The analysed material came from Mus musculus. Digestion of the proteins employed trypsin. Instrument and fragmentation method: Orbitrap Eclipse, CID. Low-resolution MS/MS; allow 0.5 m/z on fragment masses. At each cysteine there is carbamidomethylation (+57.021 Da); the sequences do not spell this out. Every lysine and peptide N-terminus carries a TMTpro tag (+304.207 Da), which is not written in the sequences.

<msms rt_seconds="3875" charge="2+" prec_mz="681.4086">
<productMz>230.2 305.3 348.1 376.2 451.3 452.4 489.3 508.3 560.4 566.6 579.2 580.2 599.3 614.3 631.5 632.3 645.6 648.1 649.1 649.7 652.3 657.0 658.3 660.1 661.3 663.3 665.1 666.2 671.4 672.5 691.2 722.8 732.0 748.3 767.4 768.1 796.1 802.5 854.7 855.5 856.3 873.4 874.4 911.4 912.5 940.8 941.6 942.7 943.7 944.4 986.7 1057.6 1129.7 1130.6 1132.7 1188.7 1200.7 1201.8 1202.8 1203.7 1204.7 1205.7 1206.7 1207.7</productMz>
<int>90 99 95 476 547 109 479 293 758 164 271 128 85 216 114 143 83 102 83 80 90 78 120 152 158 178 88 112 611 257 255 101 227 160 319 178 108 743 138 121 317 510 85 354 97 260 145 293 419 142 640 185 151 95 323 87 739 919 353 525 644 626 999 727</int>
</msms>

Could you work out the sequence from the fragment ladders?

Given a precursor m/z of 681.4086 and a charge of 2+, the neutral mass equals 1360.803 Da.

y series, read from the C-terminus, beginning at water plus a proton (19.018):
y1 451.3: +432.3 = K(+304.21)
y2 614.3: +163.0 = Y
y3 671.4: +57.1 = G
y4 802.5: +131.1 = M
y5 873.4: +70.9 = A
y6 986.7: +113.3 = L/I
Step from the last y ion to MH+: 375.1 = A with the terminal +304.21

b ladder, read from the N-terminal end, beginning with a proton (1.007):
b1 376.2: +375.2 = A with the terminal +304.21
b2 489.3: +113.1 = L/I
b3 560.4: +71.1 = A
b5 748.3: +187.9 = a gap (could be G + M, or S + T, in either order)
b6 911.4: +163.1 = Y
Spacing between the final b ion and MH+ minus water: 432.4 = K(+304.21)

Match: ALAMGYK, calculated mass 1360.803 Da. Note that the steps do not separate L from I.

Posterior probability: 99%
Peak annotations: [(560.4, "b3"), (802.5, "y4"), (986.7, "y6"), (671.4, "y3"), (451.3, "y1"), (873.4, "y5"), (489.3, "b2"), (376.2, "b1"), (911.4, "b6"), (614.3, "y2"), (748.3, "b5"), (452.4, "y1 13C"), (912.5, "b6 13C"), (348.1, "a1"), (874.4, "y5 13C")]